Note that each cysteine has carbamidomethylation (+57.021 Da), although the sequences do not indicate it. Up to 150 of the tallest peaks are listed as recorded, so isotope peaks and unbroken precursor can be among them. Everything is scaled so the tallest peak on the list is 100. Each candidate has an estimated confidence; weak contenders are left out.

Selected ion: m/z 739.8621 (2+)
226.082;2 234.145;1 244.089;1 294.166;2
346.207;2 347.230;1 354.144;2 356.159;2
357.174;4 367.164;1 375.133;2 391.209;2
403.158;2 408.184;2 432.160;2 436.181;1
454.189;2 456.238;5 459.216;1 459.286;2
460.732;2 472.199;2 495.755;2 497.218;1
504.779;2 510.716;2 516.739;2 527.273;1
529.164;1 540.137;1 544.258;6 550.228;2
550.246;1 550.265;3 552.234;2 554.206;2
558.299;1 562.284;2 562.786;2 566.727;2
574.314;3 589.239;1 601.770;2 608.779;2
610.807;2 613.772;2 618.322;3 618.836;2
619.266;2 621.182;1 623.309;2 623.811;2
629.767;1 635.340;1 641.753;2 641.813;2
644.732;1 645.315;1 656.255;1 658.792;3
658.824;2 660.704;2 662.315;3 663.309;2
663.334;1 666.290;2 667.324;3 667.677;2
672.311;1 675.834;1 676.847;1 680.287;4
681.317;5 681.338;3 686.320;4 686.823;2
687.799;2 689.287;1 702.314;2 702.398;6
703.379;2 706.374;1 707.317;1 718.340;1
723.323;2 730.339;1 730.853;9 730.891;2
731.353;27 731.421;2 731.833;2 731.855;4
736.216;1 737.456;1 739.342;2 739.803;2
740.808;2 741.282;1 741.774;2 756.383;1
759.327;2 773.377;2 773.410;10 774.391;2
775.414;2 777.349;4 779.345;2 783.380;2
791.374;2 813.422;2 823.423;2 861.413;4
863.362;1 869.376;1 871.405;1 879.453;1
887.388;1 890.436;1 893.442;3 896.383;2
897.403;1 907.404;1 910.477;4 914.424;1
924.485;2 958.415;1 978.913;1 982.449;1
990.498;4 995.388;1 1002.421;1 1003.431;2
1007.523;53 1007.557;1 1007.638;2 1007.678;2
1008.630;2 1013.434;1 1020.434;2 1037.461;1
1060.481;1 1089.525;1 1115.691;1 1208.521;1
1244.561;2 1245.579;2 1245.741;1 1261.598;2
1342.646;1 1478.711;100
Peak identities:
346.21 → y(3)+ +QAK
459.29 → y(4)+ +L
574.31 → y(5)+ +D
773.41 → y(7)+ +AQ
910.48 → y(8)+ +H
1007.52 → y(9)+ +P
618.32 → y(11)++ +LD
244.09 → b(2)+ +EN
357.17 → b(3)+ +L
472.20 → b(4)+ +D
777.35 → b(7)+ +PHA
1020.43 → b(9)+ +QD
510.72 → b(9)++
1261.60 → b(11)+ +LQ
756.38 → y(7)-NH3+
893.44 → y(8)-NH3+
990.50 → y(9)-NH3+
495.76 → y(9)-NH3++
226.08 → b(2)-H2O+
454.19 → b(4)-H2O+
552.23 → b(5)-NH3+
689.29 → b(6)-NH3+
759.33 → b(7)-H2O+
887.39 → b(8)-H2O+
1002.42 → b(9)-H2O+
1003.43 → b(9)-NH3+
1244.56 → b(11)-NH3+
730.85 → prec-H2O++
731.35 → prec-NH3++
1478.71 → prec+
731.86 → prec-NH3++ 13C
Proposed peptide: ENLDPHAQDLQAK, probability 99%
Modified residues: none
Elemental formula: C62H99N19O23
Theoretical neutral mass: 1477.7161 Da
Cleavages seen: 10 of 12
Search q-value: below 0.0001
From protein: Apolipoprotein A-I-like (LOC116042665, A0A8D0A1Z6)
Position in protein: 240-252
Observed mass: 1477.710 Da

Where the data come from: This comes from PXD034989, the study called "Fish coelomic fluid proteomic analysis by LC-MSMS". Protein digestion was performed with trypsin. Tandem mass spectra were obtained on timsTOF Pro.